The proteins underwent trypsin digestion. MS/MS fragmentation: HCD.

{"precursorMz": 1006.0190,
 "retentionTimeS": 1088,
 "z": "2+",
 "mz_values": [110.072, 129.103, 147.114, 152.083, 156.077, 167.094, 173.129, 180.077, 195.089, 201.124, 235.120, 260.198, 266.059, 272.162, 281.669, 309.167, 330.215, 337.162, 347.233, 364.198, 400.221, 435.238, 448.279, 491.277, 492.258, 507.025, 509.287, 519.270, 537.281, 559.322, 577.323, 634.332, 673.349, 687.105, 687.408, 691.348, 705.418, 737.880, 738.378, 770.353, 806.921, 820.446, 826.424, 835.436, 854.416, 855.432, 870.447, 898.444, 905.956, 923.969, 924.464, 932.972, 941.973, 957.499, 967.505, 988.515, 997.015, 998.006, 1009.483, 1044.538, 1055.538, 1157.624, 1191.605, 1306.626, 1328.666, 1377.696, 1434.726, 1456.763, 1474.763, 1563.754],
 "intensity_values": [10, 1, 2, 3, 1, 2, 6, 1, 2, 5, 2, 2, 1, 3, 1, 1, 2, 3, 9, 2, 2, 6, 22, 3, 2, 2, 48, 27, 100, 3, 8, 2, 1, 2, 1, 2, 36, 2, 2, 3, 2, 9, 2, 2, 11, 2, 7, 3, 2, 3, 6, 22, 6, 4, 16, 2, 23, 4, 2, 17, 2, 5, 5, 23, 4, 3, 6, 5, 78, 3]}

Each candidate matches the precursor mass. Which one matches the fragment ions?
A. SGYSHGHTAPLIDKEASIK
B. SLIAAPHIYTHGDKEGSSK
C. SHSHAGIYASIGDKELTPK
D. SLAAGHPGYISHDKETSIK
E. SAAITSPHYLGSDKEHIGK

Answer: D
b and y ion matches: 4 for A, 4 for B, 2 for C, 27 for D and 2 for E.

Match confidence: confident
Peak annotations:
110.072 imm H
129.103 y(1)-H2O
147.114 y(1)
167.094 int(GH-CO)
173.129 a(2)
195.089 int(GH)
201.124 b(2)
235.120 int(HP)
260.198 y(2)
272.162 b(3)
337.162 int(AAGH)
347.233 y(3)
400.221 b(5)
448.279 y(4)
509.287 a(6)
519.270 b(6)-H2O
537.281 b(6)
577.323 y(5)
634.332 b(7)
673.349 b(8)-H2O
687.408 y(6)-H2O
705.418 y(6)
737.880 y(13)++
738.378 y(13)++ iso1
820.446 y(7)
826.424 a(9)
854.416 b(9)
870.447 y(16)++
905.956 y(17)++
923.969 b(18)-H2O++
924.464 b(18)-NH3++
932.972 b(18)++
957.499 y(8)
967.505 b(10)
997.015 parent-H2O++
1044.538 y(9)
1157.624 y(10)
1191.605 b(12)
1306.626 b(13)
1377.696 y(12)
1434.726 b(14)
1456.763 y(13)-H2O
1474.763 y(13)
1563.754 b(15)